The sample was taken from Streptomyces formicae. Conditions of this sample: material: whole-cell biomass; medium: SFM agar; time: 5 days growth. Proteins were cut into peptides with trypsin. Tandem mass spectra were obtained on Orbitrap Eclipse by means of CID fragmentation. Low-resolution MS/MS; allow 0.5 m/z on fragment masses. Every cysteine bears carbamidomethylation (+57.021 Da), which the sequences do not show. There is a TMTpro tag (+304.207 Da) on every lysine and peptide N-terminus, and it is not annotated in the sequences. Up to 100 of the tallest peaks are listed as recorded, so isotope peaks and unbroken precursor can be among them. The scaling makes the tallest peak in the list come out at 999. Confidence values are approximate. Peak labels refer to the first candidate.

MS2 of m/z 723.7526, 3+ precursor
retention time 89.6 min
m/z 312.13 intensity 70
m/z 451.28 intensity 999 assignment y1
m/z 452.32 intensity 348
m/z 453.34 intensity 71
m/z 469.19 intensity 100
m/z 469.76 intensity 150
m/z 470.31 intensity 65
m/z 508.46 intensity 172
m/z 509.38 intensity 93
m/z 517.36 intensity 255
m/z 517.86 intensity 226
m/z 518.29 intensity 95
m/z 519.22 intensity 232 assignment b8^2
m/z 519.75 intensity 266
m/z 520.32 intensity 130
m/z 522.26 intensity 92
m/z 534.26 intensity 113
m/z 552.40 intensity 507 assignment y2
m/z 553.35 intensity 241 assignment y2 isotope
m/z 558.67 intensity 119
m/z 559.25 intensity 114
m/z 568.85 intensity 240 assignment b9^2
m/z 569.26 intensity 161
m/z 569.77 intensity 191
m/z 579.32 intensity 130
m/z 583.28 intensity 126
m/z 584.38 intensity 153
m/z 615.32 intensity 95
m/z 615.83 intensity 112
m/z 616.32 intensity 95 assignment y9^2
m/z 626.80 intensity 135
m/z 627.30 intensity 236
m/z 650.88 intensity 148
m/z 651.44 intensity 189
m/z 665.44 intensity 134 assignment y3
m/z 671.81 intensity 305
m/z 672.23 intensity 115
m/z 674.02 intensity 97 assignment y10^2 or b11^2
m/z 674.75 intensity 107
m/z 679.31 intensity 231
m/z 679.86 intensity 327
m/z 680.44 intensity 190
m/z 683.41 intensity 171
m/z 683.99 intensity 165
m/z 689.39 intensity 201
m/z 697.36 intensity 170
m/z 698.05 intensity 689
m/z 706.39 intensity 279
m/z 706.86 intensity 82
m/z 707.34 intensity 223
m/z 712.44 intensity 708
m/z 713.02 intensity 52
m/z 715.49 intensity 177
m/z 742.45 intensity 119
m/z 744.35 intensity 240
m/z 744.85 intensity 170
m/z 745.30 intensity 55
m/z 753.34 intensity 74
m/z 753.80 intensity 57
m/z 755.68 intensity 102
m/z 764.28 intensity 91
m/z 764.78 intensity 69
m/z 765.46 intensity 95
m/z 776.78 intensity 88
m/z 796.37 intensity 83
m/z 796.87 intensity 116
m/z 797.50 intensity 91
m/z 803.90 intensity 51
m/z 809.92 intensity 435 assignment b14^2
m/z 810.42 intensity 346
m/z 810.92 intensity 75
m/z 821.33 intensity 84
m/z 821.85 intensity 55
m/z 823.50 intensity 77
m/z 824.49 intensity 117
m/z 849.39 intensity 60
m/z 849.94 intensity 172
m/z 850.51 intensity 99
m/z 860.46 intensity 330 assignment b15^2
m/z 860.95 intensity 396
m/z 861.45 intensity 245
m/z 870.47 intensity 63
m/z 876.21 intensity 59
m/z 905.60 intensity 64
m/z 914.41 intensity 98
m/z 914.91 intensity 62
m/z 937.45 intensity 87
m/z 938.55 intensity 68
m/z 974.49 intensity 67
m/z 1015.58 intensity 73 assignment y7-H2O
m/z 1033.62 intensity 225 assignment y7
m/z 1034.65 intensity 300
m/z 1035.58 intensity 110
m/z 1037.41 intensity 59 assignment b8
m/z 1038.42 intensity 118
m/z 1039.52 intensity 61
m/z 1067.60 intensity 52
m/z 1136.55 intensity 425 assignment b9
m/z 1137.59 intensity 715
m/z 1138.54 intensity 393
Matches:
#1 FGDGAADVVPLTGLTK (confidence 99%)
PTMs: only the fixed ones
Formula: C86[13C]14H163N19[15N]4O29
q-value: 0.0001
Neutral mass: 2168.236 Da
Stretches of unproven order: F1-D7, P10-G13